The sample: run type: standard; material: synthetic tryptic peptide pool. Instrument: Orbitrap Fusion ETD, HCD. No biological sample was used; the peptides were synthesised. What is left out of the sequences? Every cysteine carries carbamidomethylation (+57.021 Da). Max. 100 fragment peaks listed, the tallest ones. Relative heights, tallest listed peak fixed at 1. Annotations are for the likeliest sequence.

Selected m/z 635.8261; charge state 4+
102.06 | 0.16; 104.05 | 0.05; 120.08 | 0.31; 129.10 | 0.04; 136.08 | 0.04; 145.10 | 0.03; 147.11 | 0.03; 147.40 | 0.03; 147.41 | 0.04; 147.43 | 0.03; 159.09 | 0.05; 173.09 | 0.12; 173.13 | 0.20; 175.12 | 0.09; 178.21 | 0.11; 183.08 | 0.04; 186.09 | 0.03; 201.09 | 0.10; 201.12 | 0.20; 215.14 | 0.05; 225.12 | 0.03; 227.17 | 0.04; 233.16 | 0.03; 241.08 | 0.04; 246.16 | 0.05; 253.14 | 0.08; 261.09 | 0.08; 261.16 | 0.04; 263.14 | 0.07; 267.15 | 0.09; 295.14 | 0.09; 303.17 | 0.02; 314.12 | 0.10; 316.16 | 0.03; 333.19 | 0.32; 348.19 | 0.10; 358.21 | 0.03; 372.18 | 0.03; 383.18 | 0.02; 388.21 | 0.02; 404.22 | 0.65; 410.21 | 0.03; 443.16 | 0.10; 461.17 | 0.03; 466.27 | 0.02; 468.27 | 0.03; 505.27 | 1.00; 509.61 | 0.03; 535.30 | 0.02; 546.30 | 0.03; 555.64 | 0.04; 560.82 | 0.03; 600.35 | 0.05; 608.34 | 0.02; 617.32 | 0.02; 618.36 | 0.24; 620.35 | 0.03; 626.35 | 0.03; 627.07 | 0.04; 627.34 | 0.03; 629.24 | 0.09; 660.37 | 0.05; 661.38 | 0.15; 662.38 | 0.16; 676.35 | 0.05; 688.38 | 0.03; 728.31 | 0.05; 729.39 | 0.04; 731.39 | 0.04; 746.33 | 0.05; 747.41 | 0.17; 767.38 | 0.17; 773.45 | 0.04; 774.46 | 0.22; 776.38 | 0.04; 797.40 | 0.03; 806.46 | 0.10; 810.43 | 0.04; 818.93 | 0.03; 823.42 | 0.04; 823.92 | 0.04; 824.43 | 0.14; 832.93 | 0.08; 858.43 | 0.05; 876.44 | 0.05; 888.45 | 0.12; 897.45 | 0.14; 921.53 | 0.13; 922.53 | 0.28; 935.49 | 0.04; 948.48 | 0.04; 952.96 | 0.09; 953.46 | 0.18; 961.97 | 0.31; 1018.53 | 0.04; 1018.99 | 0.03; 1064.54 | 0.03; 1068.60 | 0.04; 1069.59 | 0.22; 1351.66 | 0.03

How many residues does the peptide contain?
22 residues in total.

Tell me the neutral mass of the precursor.
Using (m/z − 1.00728) × 4, the mass is 2539.275 Da.

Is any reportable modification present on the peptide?
No.

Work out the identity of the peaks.
175.12 (y1), 246.16 (y2), 333.19 (y3), 404.22 (y4), 505.27 (y5), 253.14 (y5++), 618.36 (y6), 747.41 (y7), 876.44 (y8), 201.09 (b2), 461.17 (b4), 746.33 (b6), 1351.66 (b11), 676.35 (b11++), 776.38 (b13++), 832.93 (b14++), 897.45 (b15++), 961.97 (b16++), 1018.53 (b17++), 316.16 (y3-NH3), 600.35 (y6-H2O), 729.39 (y7-H2O), 858.43 (y8-H2O), 183.08 (b2-H2O), 314.12 (b3-H2O), 443.16 (b4-H2O), 629.24 (b5-H2O), 728.31 (b6-H2O), 767.38 (b13-H2O++), 823.92 (b14-H2O++), 824.43 (b14-NH3++), 888.45 (b15-H2O++), 952.96 (b16-H2O++), 953.46 (b16-NH3++), 102.06 (a1), 173.09 (a2), 186.09 (int NA), 215.14 (int LT), 261.09 (int ME), 372.18 (int EIE), 104.05 (imm M), 159.09 (imm W)

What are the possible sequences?
EAMEWVIHKLNAEIEELTASAR [confident, 99%]

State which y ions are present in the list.
y1, y2, y3, y4, y5, y6, y7 and y8.

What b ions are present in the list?
b2, b4, b6, b11, b13, b14, b15, b16 and b17.